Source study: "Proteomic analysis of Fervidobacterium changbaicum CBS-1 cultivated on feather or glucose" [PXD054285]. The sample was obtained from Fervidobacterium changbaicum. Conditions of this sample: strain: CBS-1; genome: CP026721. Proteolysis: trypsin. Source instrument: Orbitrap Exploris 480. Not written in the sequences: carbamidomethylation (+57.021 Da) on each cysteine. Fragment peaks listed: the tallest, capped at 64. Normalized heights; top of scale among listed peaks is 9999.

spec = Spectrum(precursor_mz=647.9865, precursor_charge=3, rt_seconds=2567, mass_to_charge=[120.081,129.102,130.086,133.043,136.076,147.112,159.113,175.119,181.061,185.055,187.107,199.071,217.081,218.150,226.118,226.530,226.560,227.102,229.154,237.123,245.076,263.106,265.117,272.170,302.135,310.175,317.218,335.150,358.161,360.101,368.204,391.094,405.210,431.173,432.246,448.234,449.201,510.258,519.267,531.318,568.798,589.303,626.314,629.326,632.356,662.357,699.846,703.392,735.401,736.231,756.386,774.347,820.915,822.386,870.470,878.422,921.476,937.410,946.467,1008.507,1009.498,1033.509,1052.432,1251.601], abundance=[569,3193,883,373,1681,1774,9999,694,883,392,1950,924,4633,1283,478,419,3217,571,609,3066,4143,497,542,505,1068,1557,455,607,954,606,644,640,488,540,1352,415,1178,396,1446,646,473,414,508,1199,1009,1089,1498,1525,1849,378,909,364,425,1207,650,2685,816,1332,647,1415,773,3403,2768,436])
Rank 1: SVDEIFDKSGEPKAEYK
P(correct): 0.99
Molecular formula: C86H132N20O31 | Error: +0.5 ppm | Cleavages seen: 12 of 16 | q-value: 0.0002 | Measured neutral mass: 1940.938 Da
Marked peaks: immonium F (120.081) | y(1)-18 (129.102) | y(1)-17 (130.086) | immonium Y (136.076) | y(1) (147.112) | a(2) (159.113) | b(2) (187.107) | b(3) (302.135) | y(2) (310.175) | int(DEI) (358.161) | y(6)^2 (368.204) | b(4) (431.173) | y(4) (510.258) | y(10)^2 (568.798) | y(11)^2 (626.314) | y(12)^2 (699.846) | y(6) (735.401) | y(13)^2 (756.386) | y(14)^2 (820.915) | y(15)^2 (878.422) | y(8) (921.476) | y(9) (1008.507) | y(11) (1251.601)